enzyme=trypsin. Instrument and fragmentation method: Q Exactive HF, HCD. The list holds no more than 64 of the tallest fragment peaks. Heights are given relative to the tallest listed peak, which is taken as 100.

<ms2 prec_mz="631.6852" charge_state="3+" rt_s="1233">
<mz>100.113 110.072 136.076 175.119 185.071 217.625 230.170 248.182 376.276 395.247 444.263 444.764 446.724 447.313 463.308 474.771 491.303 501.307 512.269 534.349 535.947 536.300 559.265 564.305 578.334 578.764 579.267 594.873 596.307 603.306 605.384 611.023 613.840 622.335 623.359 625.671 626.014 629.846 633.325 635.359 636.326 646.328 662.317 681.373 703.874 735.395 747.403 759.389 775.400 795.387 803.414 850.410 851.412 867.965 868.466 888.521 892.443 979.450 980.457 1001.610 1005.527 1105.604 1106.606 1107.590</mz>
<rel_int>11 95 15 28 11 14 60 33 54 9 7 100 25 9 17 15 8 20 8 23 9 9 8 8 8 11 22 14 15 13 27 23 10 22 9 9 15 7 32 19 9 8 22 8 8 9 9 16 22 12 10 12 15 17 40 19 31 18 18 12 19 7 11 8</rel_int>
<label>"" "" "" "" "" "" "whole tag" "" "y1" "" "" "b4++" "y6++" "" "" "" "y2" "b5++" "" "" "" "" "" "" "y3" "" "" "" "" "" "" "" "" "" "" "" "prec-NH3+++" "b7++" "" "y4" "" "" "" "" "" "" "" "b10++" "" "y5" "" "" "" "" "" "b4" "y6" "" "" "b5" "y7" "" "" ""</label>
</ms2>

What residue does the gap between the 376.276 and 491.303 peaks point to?
Gap of 115.027 observed, consistent with residue mass 115.027 for aspartate (D).

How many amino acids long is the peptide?
The peptide is 11 residues long.

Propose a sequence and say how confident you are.
[TMT6plex]-K[TMT6plex]EGDLPC[Carbamidomethyl]GSDK[TMT6plex]
Reliability: almost certain, 99%

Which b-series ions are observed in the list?
b4, b5, b7 and b10.

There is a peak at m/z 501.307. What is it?
That's b5++ at m/z 501.307, in other words the first 5 residues (KEGDL), charge 2+.